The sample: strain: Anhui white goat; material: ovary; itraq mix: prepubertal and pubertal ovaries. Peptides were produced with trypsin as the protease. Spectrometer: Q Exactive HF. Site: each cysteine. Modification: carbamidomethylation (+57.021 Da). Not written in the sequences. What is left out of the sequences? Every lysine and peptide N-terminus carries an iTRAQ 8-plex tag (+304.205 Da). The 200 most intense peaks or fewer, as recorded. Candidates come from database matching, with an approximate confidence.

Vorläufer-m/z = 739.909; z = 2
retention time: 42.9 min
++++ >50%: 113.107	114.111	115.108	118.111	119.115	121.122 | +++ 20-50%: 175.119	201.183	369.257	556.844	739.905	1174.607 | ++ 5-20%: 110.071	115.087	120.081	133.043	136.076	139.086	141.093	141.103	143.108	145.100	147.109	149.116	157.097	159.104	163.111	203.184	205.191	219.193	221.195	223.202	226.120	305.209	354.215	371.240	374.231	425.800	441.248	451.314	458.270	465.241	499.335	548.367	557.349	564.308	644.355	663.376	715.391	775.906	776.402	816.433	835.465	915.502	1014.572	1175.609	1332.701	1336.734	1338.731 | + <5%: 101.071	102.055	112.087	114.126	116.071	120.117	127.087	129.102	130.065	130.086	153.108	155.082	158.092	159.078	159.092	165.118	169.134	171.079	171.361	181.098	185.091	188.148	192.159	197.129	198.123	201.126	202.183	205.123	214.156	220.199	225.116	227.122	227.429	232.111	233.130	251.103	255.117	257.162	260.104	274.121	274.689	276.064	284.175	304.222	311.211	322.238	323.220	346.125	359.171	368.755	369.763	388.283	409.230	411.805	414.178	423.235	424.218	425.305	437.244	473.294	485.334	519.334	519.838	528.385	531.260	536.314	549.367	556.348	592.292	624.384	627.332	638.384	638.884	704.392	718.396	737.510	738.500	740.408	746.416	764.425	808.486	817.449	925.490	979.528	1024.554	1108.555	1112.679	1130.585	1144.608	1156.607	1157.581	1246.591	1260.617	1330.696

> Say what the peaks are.
175.119  y1
371.240  y3
458.270  y4
644.355  y5
715.391  y6
816.433  y7
915.502  y8
1014.572  y9
465.241  b1
564.308  b2
663.376  b3
764.425  b4
835.465  b5
1108.555  b7
158.092  y1-NH3
257.162  y2-NH3
354.215  y3-NH3
441.248  y4-NH3
627.332  y5-NH3
746.416  b4-H2O
817.449  b5-H2O
437.244  a1
536.314  a2
739.905  prec(2+)
359.171  internal-TAW
112.087  R-NH3 immonium
133.043  C(cam) immonium
159.092  W immonium
113.107  reporter ion
114.111  reporter ion
115.108  reporter ion
118.111  reporter ion
119.115  reporter ion
120.117  reporter ion
121.122  reporter ion
740.408  prec(2+)+i

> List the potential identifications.
#1 CVVTAWSPVR	99%